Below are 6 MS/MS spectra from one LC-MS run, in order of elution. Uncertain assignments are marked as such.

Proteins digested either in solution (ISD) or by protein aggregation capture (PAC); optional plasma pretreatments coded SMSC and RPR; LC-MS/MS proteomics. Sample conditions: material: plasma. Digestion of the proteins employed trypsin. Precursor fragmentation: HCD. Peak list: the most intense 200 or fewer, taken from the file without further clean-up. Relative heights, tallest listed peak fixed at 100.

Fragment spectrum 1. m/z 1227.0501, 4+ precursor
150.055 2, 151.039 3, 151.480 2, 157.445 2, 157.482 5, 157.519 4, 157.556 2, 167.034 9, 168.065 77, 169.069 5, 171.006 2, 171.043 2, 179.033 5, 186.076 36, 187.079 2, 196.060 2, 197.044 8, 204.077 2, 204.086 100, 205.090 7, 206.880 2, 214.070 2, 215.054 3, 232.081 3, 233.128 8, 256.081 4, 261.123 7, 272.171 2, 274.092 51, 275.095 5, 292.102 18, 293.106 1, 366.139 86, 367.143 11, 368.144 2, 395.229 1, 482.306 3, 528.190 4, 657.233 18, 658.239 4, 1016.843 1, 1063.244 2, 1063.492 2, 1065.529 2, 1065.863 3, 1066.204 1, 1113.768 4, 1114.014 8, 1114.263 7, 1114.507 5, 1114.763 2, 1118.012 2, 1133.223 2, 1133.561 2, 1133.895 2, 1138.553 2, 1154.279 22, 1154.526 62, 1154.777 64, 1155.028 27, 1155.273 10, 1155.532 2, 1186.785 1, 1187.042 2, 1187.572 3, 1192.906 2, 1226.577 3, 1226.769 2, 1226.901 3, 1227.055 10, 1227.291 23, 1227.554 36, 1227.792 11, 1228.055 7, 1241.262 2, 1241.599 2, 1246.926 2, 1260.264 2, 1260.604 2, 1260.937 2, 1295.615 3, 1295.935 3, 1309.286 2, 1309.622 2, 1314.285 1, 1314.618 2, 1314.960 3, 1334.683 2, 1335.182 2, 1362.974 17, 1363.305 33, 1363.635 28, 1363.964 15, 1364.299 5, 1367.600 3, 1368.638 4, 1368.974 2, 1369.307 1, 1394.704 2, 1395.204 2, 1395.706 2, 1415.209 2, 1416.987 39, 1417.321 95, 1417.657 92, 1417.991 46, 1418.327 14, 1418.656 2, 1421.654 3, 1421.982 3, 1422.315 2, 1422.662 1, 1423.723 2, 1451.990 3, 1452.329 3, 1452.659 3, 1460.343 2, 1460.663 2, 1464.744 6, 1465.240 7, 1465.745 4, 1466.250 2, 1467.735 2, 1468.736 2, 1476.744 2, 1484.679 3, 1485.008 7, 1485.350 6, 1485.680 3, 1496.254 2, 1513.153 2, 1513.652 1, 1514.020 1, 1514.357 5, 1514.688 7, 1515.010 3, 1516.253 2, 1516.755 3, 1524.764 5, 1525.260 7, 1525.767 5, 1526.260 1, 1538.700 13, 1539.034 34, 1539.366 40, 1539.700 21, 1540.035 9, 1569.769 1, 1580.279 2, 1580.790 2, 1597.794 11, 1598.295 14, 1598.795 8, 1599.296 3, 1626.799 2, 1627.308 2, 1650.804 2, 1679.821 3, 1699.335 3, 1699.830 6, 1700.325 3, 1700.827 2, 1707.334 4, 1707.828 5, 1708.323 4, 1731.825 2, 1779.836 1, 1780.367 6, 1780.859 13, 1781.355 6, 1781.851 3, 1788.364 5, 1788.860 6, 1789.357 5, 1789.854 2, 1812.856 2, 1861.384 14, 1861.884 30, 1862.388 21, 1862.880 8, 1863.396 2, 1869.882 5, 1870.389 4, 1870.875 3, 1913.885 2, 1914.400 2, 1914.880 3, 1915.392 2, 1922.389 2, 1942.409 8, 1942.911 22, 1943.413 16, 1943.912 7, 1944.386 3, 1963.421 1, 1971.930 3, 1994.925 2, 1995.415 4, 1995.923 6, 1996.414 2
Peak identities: none
Likeliest peptide: unidentified

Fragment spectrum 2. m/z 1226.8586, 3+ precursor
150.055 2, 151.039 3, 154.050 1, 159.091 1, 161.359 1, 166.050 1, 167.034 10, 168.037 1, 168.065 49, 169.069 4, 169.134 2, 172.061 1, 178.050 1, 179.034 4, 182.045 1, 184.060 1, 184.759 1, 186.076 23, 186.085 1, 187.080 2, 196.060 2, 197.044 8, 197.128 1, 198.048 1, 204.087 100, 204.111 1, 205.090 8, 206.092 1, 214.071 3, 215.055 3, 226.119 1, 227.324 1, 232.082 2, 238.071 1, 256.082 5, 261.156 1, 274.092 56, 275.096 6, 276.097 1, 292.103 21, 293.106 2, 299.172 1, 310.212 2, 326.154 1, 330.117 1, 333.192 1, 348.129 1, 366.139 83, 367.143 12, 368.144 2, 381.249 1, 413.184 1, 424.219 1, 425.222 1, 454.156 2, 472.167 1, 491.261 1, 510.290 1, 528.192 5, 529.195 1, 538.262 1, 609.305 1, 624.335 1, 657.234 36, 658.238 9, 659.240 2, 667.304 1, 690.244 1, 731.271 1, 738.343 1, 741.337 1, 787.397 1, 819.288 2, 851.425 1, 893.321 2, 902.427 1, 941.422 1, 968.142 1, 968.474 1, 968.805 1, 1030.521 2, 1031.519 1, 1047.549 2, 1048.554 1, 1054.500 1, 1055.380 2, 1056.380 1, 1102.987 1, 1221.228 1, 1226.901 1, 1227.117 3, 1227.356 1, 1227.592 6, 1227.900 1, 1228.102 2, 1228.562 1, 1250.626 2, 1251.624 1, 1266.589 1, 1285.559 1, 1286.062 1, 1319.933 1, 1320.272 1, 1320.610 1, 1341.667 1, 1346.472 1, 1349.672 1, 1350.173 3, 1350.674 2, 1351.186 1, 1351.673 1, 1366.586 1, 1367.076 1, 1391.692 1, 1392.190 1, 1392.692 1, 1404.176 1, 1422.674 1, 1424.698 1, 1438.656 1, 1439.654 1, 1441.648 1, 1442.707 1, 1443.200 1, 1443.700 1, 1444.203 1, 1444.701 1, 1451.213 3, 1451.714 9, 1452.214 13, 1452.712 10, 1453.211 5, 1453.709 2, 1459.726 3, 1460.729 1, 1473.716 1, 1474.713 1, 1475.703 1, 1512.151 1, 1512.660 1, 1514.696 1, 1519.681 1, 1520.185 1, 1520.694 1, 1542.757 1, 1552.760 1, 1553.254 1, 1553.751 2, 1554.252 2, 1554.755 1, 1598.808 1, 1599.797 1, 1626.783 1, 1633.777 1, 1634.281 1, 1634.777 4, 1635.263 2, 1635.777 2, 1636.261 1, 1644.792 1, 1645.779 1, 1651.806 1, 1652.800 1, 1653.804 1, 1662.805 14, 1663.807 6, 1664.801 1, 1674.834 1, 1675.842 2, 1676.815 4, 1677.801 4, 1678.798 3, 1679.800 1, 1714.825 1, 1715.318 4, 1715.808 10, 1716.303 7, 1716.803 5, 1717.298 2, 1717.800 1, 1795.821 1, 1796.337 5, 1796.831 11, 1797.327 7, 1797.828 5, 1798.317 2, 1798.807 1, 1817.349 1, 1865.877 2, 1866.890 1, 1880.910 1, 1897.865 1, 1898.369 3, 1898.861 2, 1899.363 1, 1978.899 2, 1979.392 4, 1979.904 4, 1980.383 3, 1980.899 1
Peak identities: none
Likeliest peptide: unknown

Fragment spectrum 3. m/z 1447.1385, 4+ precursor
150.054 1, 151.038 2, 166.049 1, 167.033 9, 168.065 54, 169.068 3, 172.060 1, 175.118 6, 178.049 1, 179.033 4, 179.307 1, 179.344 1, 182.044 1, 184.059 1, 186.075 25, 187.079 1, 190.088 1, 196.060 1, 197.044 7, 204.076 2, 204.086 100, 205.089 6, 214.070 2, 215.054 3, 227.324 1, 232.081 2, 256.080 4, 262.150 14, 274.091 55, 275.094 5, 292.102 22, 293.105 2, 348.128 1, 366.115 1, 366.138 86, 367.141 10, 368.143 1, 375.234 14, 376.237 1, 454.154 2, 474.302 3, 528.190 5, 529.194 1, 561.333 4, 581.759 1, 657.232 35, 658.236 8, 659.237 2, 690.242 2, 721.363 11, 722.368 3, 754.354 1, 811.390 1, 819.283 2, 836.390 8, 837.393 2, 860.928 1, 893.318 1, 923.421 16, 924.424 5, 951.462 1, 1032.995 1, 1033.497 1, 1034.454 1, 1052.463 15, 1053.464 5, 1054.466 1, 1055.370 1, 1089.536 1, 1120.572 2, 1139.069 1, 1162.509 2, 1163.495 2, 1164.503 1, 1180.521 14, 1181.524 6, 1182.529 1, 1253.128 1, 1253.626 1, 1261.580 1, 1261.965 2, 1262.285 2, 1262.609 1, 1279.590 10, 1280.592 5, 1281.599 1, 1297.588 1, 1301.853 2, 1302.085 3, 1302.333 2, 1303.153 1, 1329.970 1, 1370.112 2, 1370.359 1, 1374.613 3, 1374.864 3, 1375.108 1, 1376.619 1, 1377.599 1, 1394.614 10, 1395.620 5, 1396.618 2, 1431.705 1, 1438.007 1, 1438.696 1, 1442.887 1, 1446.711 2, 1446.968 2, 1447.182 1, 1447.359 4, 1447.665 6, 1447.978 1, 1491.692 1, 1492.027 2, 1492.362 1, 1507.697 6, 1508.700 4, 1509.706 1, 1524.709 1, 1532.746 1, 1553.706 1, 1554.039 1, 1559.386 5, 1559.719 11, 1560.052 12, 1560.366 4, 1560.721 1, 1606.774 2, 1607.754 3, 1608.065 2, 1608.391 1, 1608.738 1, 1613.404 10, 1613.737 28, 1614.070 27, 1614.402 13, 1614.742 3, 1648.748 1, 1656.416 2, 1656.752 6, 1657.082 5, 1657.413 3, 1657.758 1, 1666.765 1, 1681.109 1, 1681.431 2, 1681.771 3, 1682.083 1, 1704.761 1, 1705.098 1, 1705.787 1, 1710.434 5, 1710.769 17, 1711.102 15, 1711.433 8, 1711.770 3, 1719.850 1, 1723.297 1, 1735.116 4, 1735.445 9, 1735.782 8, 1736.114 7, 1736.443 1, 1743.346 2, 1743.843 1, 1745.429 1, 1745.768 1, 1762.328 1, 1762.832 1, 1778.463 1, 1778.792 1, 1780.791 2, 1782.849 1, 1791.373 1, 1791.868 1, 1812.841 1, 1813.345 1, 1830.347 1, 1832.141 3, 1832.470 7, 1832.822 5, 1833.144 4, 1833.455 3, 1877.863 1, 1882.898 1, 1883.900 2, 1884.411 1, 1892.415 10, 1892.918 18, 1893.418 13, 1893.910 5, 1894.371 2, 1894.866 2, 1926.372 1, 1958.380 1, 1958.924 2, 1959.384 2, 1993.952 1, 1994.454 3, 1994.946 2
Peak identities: oxonium HexNAc-2H2O (168.07) | oxonium HexNAc-2H2O isotope (169.07) | y1+ (175.12) | oxonium HexNAc-H2O (186.08) | oxonium HexNAc-H2O isotope (187.08) | oxonium HexNAc (204.09) | oxonium HexNAc isotope (205.09) | y2+ (262.15) | oxonium NeuAc-H2O (274.09) | oxonium NeuAc-H2O isotope (275.09) | oxonium NeuAc (292.10) | oxonium NeuAc isotope (293.11) | oxonium HexHexNAc (366.14) | oxonium HexHexNAc isotope (367.14) | oxonium HexHexNAc 2nd isotope (368.14) | y3+ (375.23) | y3+ isotope (376.24) | y4+ (474.30) | oxonium Hex2HexNAc (528.19) | oxonium Hex2HexNAc isotope (529.19) | y5+ (561.33) | oxonium HexHexNAcNeuAc (657.23) | oxonium HexHexNAcNeuAc isotope (658.24) | oxonium HexHexNAcNeuAc 2nd isotope (659.24) | y6+ (721.36) | y6+ isotope (722.37) | y13++ (754.35) | y7+ (836.39) | y7+ isotope (837.39) | y8+ (923.42) | y8+ isotope (924.42) | y9+ (1052.46) | y9+ isotope (1053.46) | y9+ 2nd isotope (1054.47) | b10+ (1120.57) | y10-H2O+ (1162.51) | y10-NH3+ (1163.50) | y10-NH3+ isotope (1164.50) | y10+ (1180.52) | y10+ isotope (1181.52) | y10+ 2nd isotope (1182.53) | y11-H2O+ (1261.58) | y11+ (1279.59) | y11+ isotope (1280.59) | y11+ 2nd isotope (1281.60) | y12-NH3+ (1377.60) | y12+ (1394.61) | y12+ isotope (1395.62) | y12+ 2nd isotope (1396.62) | y13+ (1507.70) | y13+ isotope (1508.70) | y13+ 2nd isotope (1509.71) | y14+ (1606.77) | y15+ (1719.85) | y16+ (1882.90) | y16+ isotope (1883.90) | Y1++ (1892.42) | Y1++ isotope (1892.92) | Y1++ 2nd isotope (1893.42) | Y1++ 3rd isotope (1893.91) | Y2++ (1993.95) | Y2++ isotope (1994.45) | Y2++ 2nd isotope (1994.95)
Likeliest peptide: IADAHLDRVEN[+2204.7724]TTVYYLVLDVQESDC[+57.0215]SVLSR
Confidence: very likely, 90%
Order taken from the database: I1-E10, N11-Y15

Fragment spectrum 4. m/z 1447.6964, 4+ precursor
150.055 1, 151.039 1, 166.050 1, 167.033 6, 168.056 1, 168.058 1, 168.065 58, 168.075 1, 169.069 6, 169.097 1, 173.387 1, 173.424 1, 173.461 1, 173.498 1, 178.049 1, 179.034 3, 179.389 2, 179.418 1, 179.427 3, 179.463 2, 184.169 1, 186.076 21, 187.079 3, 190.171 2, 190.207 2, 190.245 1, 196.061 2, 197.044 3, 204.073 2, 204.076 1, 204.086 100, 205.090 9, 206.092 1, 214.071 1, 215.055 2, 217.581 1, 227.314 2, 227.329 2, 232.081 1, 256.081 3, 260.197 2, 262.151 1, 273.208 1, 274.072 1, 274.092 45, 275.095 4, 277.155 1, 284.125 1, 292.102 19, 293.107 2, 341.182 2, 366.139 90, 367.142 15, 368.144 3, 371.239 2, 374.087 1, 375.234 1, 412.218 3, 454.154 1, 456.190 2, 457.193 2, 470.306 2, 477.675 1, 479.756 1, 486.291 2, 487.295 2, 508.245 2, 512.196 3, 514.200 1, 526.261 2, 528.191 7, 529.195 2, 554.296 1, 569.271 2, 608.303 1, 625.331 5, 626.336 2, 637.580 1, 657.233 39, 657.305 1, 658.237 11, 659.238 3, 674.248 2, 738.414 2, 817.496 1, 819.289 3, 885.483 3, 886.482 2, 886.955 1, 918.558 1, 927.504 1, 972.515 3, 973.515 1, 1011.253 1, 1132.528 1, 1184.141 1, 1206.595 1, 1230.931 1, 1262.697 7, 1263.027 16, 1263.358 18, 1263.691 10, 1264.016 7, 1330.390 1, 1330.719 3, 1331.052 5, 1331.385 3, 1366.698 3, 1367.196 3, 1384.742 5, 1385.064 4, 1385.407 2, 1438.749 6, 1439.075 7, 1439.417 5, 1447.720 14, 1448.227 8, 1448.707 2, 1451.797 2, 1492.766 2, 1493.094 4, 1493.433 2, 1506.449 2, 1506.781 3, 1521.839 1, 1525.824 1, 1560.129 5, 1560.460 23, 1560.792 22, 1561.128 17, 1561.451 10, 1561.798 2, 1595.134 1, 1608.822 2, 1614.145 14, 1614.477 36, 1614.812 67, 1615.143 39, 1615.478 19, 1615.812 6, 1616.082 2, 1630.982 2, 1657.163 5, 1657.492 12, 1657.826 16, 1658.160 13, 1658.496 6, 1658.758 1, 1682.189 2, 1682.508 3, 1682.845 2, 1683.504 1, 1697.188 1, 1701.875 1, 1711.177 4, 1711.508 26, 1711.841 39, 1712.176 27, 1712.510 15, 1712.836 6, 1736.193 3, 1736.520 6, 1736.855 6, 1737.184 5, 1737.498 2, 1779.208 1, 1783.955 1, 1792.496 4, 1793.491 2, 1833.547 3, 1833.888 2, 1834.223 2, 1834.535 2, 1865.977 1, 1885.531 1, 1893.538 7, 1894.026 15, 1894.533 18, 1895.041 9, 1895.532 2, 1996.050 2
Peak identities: oxonium HexNAc-2H2O (168.07) | oxonium HexNAc-2H2O isotope (169.07) | b2+ (169.10) | oxonium HexNAc-H2O (186.08) | oxonium HexNAc-H2O isotope (187.08) | oxonium HexNAc (204.09) | oxonium HexNAc isotope (205.09) | oxonium HexNAc 2nd isotope (206.09) | y2+ (260.20) | oxonium NeuAc-H2O (274.09) | oxonium NeuAc-H2O isotope (275.10) | b3+ (284.13) | oxonium NeuAc (292.10) | oxonium NeuAc isotope (293.11) | internal PDK (341.18) | oxonium HexHexNAc (366.14) | oxonium HexHexNAc isotope (367.14) | oxonium HexHexNAc 2nd isotope (368.14) | b4+ (412.22) | b5+ (526.26) | oxonium Hex2HexNAc (528.19) | oxonium Hex2HexNAc isotope (529.20) | internal PDKNV (554.30) | b6-NH3+ (608.30) | b6+ (625.33) | b6+ isotope (626.34) | oxonium HexHexNAcNeuAc (657.23) | oxonium HexHexNAcNeuAc isotope (658.24) | oxonium HexHexNAcNeuAc 2nd isotope (659.24) | b7+ (738.41) | b8+ (885.48) | b8+ isotope (886.48) | b9+ (972.52) | b9+ isotope (973.52) | Y1+++ (1262.70) | Y1+++ isotope (1263.03) | Y1+++ 2nd isotope (1263.36) | Y1+++ 3rd isotope (1263.69) | Y2+++ (1330.39) | Y2+++ isotope (1330.72) | Y2+++ 2nd isotope (1331.05) | Y2+++ 3rd isotope (1331.39) | b14-H2O+ (1451.80) | Y1++ (1893.54) | Y1++ isotope (1894.03) | Y1++ 2nd isotope (1894.53) | Y1++ 3rd isotope (1895.04)
Likeliest peptide: APDKNVIFSPLSISTALAFLSLGAHNTTLTEILK with an N-glycan of about 2205 Da, composition not settled
Confidence: very likely, 90%

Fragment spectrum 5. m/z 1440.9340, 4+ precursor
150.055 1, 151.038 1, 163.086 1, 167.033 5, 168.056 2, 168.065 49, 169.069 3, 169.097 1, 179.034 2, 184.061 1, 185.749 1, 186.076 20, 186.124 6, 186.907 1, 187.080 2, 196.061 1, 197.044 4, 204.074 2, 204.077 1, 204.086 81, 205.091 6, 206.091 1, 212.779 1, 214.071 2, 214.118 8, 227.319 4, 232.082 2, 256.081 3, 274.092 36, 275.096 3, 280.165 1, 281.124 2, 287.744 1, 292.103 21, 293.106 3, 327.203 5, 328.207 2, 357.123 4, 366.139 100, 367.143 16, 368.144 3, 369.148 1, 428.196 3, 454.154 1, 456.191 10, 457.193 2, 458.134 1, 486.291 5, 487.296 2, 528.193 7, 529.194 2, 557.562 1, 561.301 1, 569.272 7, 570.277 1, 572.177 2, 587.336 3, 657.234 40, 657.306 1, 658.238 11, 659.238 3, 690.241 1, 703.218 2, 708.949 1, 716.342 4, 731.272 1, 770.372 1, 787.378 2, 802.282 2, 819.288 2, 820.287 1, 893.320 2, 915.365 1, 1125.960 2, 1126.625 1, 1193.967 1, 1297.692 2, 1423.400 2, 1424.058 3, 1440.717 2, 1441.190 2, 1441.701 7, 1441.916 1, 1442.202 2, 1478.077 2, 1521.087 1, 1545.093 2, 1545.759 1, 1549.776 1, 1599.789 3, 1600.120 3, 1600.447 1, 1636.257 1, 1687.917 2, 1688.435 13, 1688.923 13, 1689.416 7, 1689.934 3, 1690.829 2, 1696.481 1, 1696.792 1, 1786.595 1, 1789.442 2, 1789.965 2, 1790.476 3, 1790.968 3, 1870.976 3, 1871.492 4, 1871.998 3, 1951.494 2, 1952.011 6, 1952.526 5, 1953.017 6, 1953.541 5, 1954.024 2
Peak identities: none
Likeliest peptide: no reliable match

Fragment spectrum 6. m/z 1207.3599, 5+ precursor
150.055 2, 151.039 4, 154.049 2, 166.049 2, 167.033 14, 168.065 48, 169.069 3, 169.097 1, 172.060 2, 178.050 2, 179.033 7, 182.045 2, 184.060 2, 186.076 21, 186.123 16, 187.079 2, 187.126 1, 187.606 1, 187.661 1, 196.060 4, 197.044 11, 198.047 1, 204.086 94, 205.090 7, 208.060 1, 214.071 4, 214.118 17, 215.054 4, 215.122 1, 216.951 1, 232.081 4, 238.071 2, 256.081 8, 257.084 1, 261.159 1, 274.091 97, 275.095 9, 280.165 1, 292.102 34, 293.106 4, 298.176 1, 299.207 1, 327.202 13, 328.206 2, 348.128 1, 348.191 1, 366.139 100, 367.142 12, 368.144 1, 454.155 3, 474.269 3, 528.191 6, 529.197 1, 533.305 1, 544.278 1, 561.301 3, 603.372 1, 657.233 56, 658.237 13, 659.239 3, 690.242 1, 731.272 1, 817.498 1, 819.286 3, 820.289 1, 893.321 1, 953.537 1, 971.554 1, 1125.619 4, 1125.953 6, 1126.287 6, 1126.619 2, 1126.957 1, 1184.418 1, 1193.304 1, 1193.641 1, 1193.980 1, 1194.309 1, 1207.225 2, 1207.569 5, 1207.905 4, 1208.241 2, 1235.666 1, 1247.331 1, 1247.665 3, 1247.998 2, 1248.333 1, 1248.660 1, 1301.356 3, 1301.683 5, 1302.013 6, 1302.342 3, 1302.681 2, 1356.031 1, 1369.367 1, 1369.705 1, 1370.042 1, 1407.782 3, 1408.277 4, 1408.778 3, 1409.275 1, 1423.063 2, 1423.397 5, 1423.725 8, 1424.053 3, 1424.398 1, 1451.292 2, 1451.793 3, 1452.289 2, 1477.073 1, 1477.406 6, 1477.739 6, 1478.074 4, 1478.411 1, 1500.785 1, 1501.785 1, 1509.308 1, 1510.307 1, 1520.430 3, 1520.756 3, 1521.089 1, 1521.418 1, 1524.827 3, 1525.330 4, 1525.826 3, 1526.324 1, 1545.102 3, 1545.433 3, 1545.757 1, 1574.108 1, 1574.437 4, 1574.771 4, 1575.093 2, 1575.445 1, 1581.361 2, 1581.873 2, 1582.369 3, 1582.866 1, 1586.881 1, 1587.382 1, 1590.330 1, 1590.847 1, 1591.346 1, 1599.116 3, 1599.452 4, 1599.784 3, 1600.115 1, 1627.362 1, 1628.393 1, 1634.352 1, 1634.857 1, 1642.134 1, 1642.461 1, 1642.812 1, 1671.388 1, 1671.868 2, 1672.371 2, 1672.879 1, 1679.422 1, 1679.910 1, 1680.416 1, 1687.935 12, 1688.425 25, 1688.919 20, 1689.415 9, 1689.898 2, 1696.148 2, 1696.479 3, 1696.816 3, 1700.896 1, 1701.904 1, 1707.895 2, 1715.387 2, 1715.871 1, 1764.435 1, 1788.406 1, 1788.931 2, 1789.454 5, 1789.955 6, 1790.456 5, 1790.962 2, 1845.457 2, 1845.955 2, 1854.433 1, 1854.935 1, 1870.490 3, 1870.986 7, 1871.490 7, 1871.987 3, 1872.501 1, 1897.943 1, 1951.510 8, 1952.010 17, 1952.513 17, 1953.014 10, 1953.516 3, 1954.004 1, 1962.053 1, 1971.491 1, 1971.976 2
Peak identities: none
Likeliest peptide: unidentified